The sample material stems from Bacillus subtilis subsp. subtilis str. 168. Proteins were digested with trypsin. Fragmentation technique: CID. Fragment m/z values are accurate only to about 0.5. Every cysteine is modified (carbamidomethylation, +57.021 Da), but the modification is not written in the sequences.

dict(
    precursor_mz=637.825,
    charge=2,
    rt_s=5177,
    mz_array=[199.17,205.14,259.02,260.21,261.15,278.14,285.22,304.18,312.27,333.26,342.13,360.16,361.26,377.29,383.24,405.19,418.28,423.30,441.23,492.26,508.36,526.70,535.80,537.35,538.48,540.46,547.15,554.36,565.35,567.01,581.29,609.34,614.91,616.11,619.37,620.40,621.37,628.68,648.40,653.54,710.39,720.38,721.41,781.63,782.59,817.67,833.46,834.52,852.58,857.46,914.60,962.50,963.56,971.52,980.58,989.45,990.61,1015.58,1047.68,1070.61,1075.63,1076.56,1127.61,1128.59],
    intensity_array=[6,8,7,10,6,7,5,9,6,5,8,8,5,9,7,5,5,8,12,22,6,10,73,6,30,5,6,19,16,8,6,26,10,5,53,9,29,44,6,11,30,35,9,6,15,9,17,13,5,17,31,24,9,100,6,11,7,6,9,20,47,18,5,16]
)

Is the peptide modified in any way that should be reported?
No.

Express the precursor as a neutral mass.
Mass (neutral) 1273.635 Da, computed as (m/z − 1.00728) × 2.

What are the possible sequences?
GFVGGFTGEYIK 99%

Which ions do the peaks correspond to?
mz,ion
205.14,b2
260.21,y2
304.18,b3
333.26,a4
361.26,b4
405.19,y3-H2O
418.28,b5
423.30,y3
535.80,y10²⁺
537.35,a6
565.35,b6
609.34,y5
628.68,parent-H2O²⁺
648.40,b7-H2O
710.39,y6
857.46,y7
914.60,y8
971.52,y9
1015.58,b10
1070.61,y10
1128.59,b11

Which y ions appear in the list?
y2, y3, y5, y6, y7, y8, y9 and y10.

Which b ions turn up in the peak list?
b2, b3, b4, b5, b6, b10 and b11.

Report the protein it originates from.
1-phosphofructokinase (fruK, O31714), residues 57 to 68.

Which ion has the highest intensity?
That peak, m/z 971.52, is y9: the last 9 residues (GGFTGEYIK), charge 1+.